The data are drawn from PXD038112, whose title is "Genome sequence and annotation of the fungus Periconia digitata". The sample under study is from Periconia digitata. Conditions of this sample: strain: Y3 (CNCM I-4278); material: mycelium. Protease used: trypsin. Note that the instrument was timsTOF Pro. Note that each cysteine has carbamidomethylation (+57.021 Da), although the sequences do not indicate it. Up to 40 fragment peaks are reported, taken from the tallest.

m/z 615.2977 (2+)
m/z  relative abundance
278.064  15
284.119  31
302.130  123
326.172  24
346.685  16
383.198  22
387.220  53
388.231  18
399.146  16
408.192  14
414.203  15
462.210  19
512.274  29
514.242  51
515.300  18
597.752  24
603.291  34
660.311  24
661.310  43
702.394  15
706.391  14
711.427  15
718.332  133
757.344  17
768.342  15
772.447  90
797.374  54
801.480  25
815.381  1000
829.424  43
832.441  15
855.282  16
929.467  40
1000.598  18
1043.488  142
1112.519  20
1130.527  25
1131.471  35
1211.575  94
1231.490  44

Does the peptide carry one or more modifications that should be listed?
No modifications to list.

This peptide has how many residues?
12 amino acid residues.

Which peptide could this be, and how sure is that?
VSDLPGFMGLGH [0.99]

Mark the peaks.
383.198 = y_4; 514.242 = y_5; 661.310 = y_6; 718.332 = y_7; 815.381 = y_8; 408.192 = y_8(2+); 1043.488 = y_10; 1130.527 = y_11; 302.130 = b_3; 512.274 = b_5; 1112.519 = y_11-H2O; 284.119 = b_3-H2O; 326.172 = int(DLP); 603.291 = int(PGFMGL)

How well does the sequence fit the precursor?
With a calculated m/z of 615.3028, the error comes to -8.3 ppm.

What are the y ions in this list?
y4, y5, y6, y7, y8, y10 and y11.